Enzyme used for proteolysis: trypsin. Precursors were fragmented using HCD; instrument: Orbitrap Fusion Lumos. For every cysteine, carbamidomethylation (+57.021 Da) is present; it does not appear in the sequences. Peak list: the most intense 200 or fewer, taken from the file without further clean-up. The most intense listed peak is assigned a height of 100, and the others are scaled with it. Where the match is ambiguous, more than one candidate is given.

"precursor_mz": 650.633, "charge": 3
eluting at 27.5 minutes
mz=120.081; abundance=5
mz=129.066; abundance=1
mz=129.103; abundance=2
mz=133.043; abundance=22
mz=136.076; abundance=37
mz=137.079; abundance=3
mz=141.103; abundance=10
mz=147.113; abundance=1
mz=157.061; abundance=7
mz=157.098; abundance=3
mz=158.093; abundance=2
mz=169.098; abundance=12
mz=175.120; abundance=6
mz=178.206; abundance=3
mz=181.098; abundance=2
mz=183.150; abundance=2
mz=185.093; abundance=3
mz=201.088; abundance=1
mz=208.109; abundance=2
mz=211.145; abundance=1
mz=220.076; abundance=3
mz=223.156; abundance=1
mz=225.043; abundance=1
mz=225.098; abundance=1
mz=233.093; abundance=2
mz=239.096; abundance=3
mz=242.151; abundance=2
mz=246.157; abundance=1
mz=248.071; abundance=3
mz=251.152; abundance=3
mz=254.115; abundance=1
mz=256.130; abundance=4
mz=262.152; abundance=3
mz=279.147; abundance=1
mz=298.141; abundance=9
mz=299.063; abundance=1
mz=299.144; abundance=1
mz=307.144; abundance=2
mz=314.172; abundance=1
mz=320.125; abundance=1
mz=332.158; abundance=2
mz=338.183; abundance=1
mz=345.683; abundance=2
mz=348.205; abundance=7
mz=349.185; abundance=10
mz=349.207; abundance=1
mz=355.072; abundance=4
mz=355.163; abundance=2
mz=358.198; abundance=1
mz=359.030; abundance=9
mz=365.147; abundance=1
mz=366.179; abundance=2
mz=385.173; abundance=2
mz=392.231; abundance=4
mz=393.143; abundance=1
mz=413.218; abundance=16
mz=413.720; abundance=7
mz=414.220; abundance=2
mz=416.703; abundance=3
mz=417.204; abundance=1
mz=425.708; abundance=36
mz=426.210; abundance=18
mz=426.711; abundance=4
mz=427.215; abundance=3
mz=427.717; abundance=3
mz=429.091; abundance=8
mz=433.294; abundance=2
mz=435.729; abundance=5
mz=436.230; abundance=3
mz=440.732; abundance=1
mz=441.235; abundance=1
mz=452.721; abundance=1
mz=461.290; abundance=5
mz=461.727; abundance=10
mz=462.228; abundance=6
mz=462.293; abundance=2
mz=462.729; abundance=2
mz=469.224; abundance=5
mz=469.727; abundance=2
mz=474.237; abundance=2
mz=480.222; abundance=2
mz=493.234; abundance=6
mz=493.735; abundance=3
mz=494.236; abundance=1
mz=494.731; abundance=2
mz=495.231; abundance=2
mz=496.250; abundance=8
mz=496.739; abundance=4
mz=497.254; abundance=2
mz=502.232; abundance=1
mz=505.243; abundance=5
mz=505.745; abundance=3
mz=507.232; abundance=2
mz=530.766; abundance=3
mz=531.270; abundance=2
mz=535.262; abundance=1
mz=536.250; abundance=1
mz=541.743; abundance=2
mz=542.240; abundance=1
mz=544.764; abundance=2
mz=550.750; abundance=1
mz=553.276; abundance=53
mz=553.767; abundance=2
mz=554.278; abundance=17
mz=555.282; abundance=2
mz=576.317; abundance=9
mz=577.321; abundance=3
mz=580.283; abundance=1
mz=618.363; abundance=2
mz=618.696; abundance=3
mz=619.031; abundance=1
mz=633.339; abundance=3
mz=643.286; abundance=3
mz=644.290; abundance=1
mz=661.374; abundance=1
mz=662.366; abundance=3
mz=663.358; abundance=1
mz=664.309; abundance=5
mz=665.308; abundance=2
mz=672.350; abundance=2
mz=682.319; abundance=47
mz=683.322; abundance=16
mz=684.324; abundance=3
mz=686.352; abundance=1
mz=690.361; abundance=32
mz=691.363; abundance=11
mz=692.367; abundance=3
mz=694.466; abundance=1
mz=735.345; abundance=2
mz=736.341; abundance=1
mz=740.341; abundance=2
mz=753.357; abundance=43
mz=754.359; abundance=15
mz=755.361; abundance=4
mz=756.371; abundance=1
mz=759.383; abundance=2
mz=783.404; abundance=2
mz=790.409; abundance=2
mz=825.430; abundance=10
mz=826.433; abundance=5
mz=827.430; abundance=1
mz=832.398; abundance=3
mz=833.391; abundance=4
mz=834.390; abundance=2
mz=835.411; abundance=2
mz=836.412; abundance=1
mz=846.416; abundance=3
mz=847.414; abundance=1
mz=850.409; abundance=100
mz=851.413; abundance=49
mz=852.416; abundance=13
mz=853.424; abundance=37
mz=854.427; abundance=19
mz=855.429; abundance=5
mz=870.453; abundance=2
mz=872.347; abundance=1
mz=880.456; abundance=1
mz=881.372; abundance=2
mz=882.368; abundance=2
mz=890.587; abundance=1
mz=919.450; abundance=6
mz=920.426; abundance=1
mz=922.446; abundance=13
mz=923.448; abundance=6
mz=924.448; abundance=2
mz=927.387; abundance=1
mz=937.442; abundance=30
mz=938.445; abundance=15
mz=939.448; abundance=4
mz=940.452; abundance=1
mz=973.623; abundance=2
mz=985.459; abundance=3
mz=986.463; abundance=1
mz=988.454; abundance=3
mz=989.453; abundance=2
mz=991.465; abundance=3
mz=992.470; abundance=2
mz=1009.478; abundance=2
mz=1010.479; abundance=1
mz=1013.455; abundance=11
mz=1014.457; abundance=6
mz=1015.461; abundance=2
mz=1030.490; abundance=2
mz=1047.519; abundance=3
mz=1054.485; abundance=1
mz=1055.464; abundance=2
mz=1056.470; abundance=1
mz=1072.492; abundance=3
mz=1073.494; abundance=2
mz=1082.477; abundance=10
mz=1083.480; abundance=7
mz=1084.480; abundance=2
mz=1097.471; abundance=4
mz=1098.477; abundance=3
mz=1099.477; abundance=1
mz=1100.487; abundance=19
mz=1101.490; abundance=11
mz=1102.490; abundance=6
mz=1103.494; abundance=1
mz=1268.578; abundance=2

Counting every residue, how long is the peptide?
It has 18 residues.

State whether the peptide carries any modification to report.
Modifications to report: none.

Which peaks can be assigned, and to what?
y1 at 175.120, y2 at 262.152, y3 at 349.185, y4 at 496.250, y5 at 553.276, y6 at 682.319, y7 at 753.357, y8 at 850.409, y8^2 at 425.708, y9 at 937.442, y9^2 at 469.224, y10 at 1097.471, b2 at 211.145, b3 at 348.205, b4 at 461.290, b5 at 576.317, b6 at 633.339, b7 at 690.361, b7^2 at 345.683, b8 at 853.424, b9 at 1013.455, b9^2 at 507.232, b10 at 1100.487, b10^2 at 550.750, b12 at 1268.578, y1-17 at 158.093, y3-17 at 332.158, y5-18 at 535.262, y5-17 at 536.250, y6-18 at 664.309, y7-18 at 735.345, y8-18 at 832.398, y8-18^2 at 416.703, b7-18 at 672.350, b8-18 at 835.411, b10-18 at 1082.477, b10-18^2 at 541.743, a2 at 183.150, a4 at 433.294, a7 at 662.366, a8 at 825.430, a9 at 985.459, a10 at 1072.492, int PA-28 at 141.103, int SP-28 at 157.098, int PA at 169.098, int SP at 185.093, int AE at 201.088, int CS-28 at 220.076, int LH-28 at 223.156, int CS at 248.071, int LH at 251.152, int SPA at 256.130, int PAE at 298.141, int PAEG at 355.163, int HLD at 366.179, int SPAE at 385.173, int DGGY at 393.143, int PAEGF at 502.232, immonium F at 120.081, immonium C(cam) at 133.043, immonium Y at 136.076, immonium Y+i at 137.079, int PAE+i at 299.144, b3+i at 349.207, y8-18^2+i at 417.204, y8^2+i at 426.210, y8^2+2i at 426.711, y8^2+3i at 427.215, b4+i at 462.293, y9^2+i at 469.727, y4+i at 497.254, b10-18^2+i at 542.240, y5+i at 554.278, y5+2i at 555.282, b5+i at 577.321, y6-18+i at 665.308, y6+i at 683.322, y6+2i at 684.324, b7+i at 691.363, b7+2i at 692.367, y7+i at 754.359, y7+2i at 755.361, a8+i at 826.433, a8+2i at 827.430, b8-18+i at 836.412, y8+i at 851.413, y8+2i at 852.416, b8+i at 854.427, b8+2i at 855.429, y9+i at 938.445, y9+2i at 939.448, y9+3i at 940.452, a9+i at 986.463, b9+i at 1014.457, b9+2i at 1015.461, a10+i at 1073.494, b10-18+i at 1083.480, b10-18+2i at 1084.480, y10+i at 1098.477, y10+2i at 1099.477, b10+i at 1101.490, b10+2i at 1102.490, b10+3i at 1103.494

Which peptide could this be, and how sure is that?
#1 PLHLDGGYCSPAEGFSSR - 99%

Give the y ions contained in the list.
y1, y2, y3, y4, y5, y6, y7, y8, y9 and y10.

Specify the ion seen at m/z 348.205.
The signal at m/z 348.205 corresponds to b3, namely the first 3 residues (PLH), charge 1+.